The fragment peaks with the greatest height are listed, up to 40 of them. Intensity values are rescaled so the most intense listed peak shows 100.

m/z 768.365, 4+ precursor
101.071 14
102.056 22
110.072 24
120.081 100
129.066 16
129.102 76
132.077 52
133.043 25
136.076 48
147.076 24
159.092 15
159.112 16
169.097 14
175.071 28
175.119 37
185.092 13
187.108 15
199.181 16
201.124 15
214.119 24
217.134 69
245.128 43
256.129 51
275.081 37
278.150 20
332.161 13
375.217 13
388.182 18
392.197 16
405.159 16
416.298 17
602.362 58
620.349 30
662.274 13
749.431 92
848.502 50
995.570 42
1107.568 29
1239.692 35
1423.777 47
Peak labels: y1 +R (175.119) | y3 +KI (416.298) | y5 +GE (602.362) | y6 +F (749.431) | y6++ (375.217) | y7 +V (848.502) | y8 +F (995.570) | y10 +PF (1239.692) | y10++ (620.349) | y12 +PS (1423.777) | b2 +SS (175.071) | b4 +VN (388.182) | b3-H2O (256.129) | a2 (147.076) | SV-CO internal (159.112) | SV-H2O internal (169.097) | PS internal (185.092) | SV internal (187.108) | VN internal (214.119) | PF-CO internal (217.134) | PF internal (245.128) | NC[Carbamidomethyl] internal (275.081) | PFS internal (332.161) | PFF internal (392.197) | C[Carbamidomethyl]PF internal (405.159) | PFSSQD internal (662.274) | Q immonium (101.071) | E immonium (102.056) | F immonium (120.081) | C(cam) immonium (133.043) | Y immonium (136.076)
Best candidate: SSVNC[Carbamidomethyl]PFSSQDM[Oxidation]KYPSPFFVFGEKIR
P(correct): 90%
Intensity explained: 80%
Bond coverage: 10 of 25
Protein: ATP-dependent RNA helicase A (DHX9, Q08211)
Precursor neutral mass: 3069.431 Da

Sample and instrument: Organism of origin: Homo sapiens. Recorded for this sample: material: peripheral blood mononuclear cells; treatment: inflammatory stimulation; extract: nuclear proteins; method: Q Exactive LC-MS/MS. enzyme=trypsin. Acquired with HCD fragmentation.